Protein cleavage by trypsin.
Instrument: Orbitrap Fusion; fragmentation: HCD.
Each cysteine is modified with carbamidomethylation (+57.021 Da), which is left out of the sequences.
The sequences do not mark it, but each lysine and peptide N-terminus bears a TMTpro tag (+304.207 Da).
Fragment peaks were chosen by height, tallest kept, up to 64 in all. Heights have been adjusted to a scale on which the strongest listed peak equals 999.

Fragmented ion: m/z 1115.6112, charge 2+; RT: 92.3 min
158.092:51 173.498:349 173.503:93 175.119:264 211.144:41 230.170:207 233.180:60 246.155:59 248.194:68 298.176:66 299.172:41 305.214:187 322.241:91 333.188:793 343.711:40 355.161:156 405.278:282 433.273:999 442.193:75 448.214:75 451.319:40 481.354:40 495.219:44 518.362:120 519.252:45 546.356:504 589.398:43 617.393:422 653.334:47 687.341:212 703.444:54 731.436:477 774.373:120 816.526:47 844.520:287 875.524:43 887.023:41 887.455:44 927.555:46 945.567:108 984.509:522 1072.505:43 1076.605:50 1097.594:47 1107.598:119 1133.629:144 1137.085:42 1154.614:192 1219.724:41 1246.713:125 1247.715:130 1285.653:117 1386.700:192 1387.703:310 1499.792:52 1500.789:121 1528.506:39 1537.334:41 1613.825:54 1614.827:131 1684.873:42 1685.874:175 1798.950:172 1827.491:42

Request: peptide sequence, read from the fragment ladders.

Precursor: m/z 1115.6112; charge: 2+; neutral mass: 2229.208 Da.

y series, C-terminal residue first, counted from water plus a proton (19.018):
y1 175.119: +156.101 = R
y2 246.155: +71.036 = A
y3 333.188: +87.033 = S
y4 448.214: +115.026 = D
y5 519.252: +71.038 = A
y7 687.341: +168.089 = possibly A + P
y8 774.373: +87.032 = S
y9 887.455: +113.082 = L/I
y10 984.509: +97.054 = P
y11 1097.594: +113.085 = L/I
y12 1154.614: +57.020 = G
y13 1285.653: +131.039 = M
y14 1386.700: +101.047 = T
y15 1499.792: +113.092 = L/I
y16 1613.825: +114.033 = N
y17 1684.873: +71.048 = A
Last y ion to MH+: 545.34 = possibly L/I + Q, after taking off the terminal +304.21

b ladder as read from the N-terminus, with a proton (1.007) as the base:
b1 433.273: +432.266 = Q with the terminal +304.21
b2 546.356: +113.083 = L/I
b3 617.393: +71.037 = A
b4 731.436: +114.043 = N
b5 844.520: +113.084 = L/I
b6 945.567: +101.047 = T
b7 1076.605: +131.038 = M
b8 1133.629: +57.024 = G
b9 1246.713: +113.084 = L/I

That gives QLANLTMGLPLS[gap 168.089]ADSAR; these steps do not settle the rest. Read L as L or I.

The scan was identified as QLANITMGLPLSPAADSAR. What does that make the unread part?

168.089 Da is PA, whose residues add up to 168.090.
Calculated mass 2229.211 Da; observed 2229.208 Da.

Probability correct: 99%
Marked peaks: 158.092: y1-NH3, 175.119: y1, 211.144: internal-LP, 246.155: y2, 298.176: internal-PLS, 299.172: internal-LAN, 305.214: intact tag, 333.188: y3, 355.161: internal-PAAD, 405.278: a1, 433.273: b1, 442.193: internal-PAADS, 448.214: y4, 518.362: a2, 519.252: y5, 546.356: b2, 589.398: a3, 617.393: b3, 687.341: y7, 703.444: a4, 731.436: b4, 774.373: y8, 816.526: a5, 844.520: b5, 887.455: y9, 927.555: b6-H2O, 945.567: b6, 984.509: y10, 1076.605: b7, 1097.594: y11, 1133.629: b8, 1154.614: y12, 1246.713: b9, 1247.715: b9 isotope, 1285.653: y13, 1386.700: y14, 1387.703: y14 isotope, 1499.792: y15, 1613.825: y16, 1684.873: y17